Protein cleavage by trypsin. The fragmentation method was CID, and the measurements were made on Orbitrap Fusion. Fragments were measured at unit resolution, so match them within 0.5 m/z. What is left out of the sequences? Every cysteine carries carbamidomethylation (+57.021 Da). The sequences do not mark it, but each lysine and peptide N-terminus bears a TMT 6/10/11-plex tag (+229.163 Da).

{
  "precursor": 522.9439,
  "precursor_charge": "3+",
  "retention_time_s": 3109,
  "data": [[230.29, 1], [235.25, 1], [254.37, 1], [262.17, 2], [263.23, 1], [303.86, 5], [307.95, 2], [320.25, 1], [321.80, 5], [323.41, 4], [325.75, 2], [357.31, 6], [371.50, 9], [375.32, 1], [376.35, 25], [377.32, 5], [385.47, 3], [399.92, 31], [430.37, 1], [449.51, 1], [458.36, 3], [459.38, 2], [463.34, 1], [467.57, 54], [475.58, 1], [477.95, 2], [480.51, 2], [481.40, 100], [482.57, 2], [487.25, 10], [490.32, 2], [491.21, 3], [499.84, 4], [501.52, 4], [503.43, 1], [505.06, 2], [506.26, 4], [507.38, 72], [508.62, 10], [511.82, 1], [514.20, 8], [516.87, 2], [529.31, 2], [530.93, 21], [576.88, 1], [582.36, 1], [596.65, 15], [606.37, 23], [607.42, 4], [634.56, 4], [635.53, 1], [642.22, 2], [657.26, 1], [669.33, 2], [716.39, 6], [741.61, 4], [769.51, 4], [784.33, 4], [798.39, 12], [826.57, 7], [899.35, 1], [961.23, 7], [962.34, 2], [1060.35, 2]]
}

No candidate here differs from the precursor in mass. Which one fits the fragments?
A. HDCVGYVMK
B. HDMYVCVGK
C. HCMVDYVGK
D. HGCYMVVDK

Option: A; peptide: HDCVGYVMK. Compare the matched b and y ions: 21 for A, 4 for B, 2 for C and 3 for D.

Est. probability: 99%
Identified fragments: 303.86 -> y3++, 321.80 -> b3++, 371.50 -> b4++, 376.35 -> y1, 377.32 -> y1 iso1, 385.47 -> y4++, 399.92 -> b5++, 481.40 -> b6++, 507.38 -> y2, 530.93 -> b7++, 596.65 -> b8++, 606.37 -> y3, 607.42 -> y3 iso1, 642.22 -> b3, 769.51 -> y4, 798.39 -> b5, 826.57 -> y5